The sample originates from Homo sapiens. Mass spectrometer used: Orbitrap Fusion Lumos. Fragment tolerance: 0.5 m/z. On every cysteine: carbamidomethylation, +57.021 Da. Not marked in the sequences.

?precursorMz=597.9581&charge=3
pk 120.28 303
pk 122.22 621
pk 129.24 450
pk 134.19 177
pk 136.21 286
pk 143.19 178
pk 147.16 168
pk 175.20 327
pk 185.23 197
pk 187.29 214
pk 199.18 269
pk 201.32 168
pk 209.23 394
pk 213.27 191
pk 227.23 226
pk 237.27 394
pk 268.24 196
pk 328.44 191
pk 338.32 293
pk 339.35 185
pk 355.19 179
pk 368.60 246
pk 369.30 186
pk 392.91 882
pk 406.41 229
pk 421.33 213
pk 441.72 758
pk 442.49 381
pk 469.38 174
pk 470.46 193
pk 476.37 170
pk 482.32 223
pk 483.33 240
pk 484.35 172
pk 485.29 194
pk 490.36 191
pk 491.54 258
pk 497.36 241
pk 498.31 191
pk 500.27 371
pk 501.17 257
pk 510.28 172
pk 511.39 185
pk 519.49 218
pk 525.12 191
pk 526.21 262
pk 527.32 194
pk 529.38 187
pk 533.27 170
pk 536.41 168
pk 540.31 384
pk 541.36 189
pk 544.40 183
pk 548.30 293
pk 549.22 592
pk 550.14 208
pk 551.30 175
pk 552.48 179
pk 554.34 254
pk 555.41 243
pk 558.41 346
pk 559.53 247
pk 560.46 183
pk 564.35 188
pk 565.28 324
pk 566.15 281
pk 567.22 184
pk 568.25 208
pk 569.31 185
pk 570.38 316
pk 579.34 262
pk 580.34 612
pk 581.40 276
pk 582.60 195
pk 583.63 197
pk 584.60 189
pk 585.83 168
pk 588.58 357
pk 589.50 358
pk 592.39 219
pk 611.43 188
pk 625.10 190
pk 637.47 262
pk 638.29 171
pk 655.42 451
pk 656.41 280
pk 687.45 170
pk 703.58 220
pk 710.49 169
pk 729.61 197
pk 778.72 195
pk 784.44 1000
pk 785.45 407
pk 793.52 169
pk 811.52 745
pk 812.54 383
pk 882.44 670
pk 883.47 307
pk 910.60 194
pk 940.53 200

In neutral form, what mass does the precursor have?
1790.852 Da, found by subtracting 1.00728 from the m/z and multiplying the difference by 3.

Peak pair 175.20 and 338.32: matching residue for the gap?
A gap of 163.12 fits tyrosine (Y), residue mass 163.06.

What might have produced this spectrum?
HVLFGTVGVPEHT(ph)YR
Reliability: firm, 99%
Competing matches: none found

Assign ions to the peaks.
120.28 imm(F); 136.21 imm(Y); 175.20 y1; 209.23 a2; 237.27 b2; 338.32 y2; 406.41 b8 2+; 421.33 y3-H3PO4; 441.72 y6 2+; 469.38 a4; 491.54 y7 2+; 497.36 b4; 536.41 b5-H2O; 540.31 b14 3+; 554.34 b5; 558.41 y4-H3PO4; 565.28 p-H3PO4 3+; 637.47 b12 2+ or b6-H2O; 655.42 b6; 687.45 y5-H3PO4; 778.72 y13 2+; 784.44 y6-H3PO4; 793.52 b8-H2O; 811.52 b8; 812.54 b8 iso1; 882.44 y6; 883.47 y6 iso1; 910.60 b9; 940.53 y8-H3PO4

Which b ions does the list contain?
b2, b4, b5, b6, b8, b9 and b14.